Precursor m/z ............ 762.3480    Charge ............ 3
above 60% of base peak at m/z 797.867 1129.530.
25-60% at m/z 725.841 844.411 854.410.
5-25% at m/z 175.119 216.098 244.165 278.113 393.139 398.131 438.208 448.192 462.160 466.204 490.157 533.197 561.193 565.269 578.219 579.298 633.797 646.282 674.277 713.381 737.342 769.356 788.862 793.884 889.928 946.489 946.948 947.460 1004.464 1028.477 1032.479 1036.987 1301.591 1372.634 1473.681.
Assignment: GGYDNALGSPSHPGMMGGPMPVR
ID confidence: 99%
Molecular formula: C96H149N29O30S3; Matched intensity: 70%; Observed mass: 2284.022 Da; Order not fixed by the main ion series: G1-Y3, P10-S11, G14-M15, G17-V22
Marked peaks:
y_1 175.12
b_3 278.11
b_4 393.14
b_5-NH3 490.16
b_6-NH3 561.19
y_11++ 565.27
b_6 578.22
y_12++ 633.80
b_7-NH3 674.28
y_7 713.38
y_14++ 725.84
y_15++ 769.36
y_16-H2O++ 788.86
y_16++ 797.87
y_8 844.41
y_17++ 854.41
y_18++ 889.93
y_19++ 946.95
y_20++ 1004.46
y_10 1032.48
y_11 1129.53

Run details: organism=Nasonia vitripennis. Proteins were cut into peptides with trypsin. What were the spectra measured on? Q Exactive HF.